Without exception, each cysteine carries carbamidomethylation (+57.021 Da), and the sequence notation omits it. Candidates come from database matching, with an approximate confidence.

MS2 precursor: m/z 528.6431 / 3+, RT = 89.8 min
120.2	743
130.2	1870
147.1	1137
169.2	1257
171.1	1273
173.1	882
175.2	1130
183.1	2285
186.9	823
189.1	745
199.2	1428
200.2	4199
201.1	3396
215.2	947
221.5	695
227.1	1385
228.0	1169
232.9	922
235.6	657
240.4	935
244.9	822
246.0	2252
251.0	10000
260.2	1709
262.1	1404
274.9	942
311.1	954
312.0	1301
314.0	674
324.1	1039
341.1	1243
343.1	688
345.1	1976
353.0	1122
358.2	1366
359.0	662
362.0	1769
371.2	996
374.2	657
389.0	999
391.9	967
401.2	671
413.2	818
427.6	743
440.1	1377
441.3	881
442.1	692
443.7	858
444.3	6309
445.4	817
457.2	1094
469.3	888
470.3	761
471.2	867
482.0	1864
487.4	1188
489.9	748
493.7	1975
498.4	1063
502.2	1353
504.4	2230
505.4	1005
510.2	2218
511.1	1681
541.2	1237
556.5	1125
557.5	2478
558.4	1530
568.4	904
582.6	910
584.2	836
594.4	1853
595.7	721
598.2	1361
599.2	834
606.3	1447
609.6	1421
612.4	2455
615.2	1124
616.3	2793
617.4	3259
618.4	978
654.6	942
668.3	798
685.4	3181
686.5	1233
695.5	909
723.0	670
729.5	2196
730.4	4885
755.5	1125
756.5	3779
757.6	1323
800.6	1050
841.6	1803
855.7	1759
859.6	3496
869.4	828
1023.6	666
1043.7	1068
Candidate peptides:
1) NLSTAEIVAQLVVAR	99%
Theoretical neutral mass: 1582.9043 Da; Backbone bonds with an ion: 8 of 14; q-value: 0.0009; Species: Methylorubrum extorquens
What each peak is: 175.2 (y1), 200.2 (a2), 444.3 (y4), 445.4 (y4 isotope), 469.3 (b5-18), 487.4 (b5), 557.5 (y5), 616.3 (b6), 685.4 (y6), 686.5 (y6 isotope), 729.5 (b7), 756.5 (y7), 757.6 (y7 isotope), 855.7 (y8)

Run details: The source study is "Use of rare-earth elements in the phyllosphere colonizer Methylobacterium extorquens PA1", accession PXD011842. Sample organism: Methylorubrum extorquens PA1. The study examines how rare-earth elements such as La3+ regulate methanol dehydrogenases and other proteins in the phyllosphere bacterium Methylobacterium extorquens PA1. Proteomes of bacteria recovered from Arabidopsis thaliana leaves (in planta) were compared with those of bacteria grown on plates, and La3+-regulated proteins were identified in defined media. Sample conditions: strain: PA1; material: bacterial cells; setting: in planta (Arabidopsis thaliana phyllosphere). Protein digestion was performed with trypsin. MS2 spectra: HCD, acquired on Orbitrap Fusion. Fragment m/z values are accurate only to about 0.5.